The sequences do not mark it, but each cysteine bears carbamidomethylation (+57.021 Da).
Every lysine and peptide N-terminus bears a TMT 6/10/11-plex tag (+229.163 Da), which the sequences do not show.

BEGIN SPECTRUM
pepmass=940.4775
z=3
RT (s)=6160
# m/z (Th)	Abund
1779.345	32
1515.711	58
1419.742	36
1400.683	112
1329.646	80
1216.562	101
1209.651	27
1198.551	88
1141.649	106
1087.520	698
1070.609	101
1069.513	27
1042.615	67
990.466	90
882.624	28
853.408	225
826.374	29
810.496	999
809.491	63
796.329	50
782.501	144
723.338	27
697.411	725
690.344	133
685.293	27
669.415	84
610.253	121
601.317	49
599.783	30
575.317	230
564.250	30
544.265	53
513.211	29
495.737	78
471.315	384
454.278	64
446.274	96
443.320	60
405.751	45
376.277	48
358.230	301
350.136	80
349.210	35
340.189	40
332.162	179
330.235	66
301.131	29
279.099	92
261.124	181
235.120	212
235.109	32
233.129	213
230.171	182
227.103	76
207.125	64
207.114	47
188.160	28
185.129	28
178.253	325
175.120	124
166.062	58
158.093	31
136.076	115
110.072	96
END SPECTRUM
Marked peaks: 175.120 (y1), 446.274 (y4), 575.317 (y5), 690.344 (y6), 853.408 (y7), 990.466 (y8), 495.737 (y8(2+)), 1087.520 (y9), 544.265 (y9(2+)), 1216.562 (y10), 1329.646 (y11), 1400.683 (y12), 1515.711 (y13), 358.230 (b1), 471.315 (b2), 697.411 (b4), 810.496 (b5), 1070.609 (b7), 1141.649 (b8), 1419.742 (b10), 158.093 (y1-NH3), 1069.513 (y9-H2O), 1198.551 (y10-H2O), 599.783 (y10-H2O(2+)), 330.235 (a1), 443.320 (a2), 669.415 (a4), 782.501 (a5), 1042.615 (a7), 185.129 (AL internal), 207.114 (YA-CO internal), 207.125 (PH-CO internal), 227.103 (PE internal), 233.129 (PY-CO internal), 235.109 (YA internal), 235.120 (PH internal), 261.124 (PY internal), 279.099 (YD internal), 301.131 (HY internal), 332.162 (PYA internal), 340.189 (LPE internal), 350.136 (AYD internal), 513.211 (PHYD internal), 610.253 (PYAYD internal), 110.072 (Imm-H), 136.076 (Imm-Y), 230.171 (intact tag)
Putative peptide: QLPELPYAYDALEPHYDEATVR, very strong, 99%
Modified residues: only the fixed ones | Mass error: +3.2 ppm | Intensity explained: 88% | Bond coverage: 17 of 21 | Protein match: Superoxide dismutase (Dhaf_1236, B8G178) | Residues: 4-25 | Organism: Desulfitobacterium hafniense | Neutral mass: 2818.411 Da | Peptide ends: one end was not made by the enzyme

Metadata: The sample derives from Desulfitobacterium hafniense DCB-2. Protein cleavage by trypsin. Instrument and fragmentation method: Orbitrap Fusion Lumos, HCD.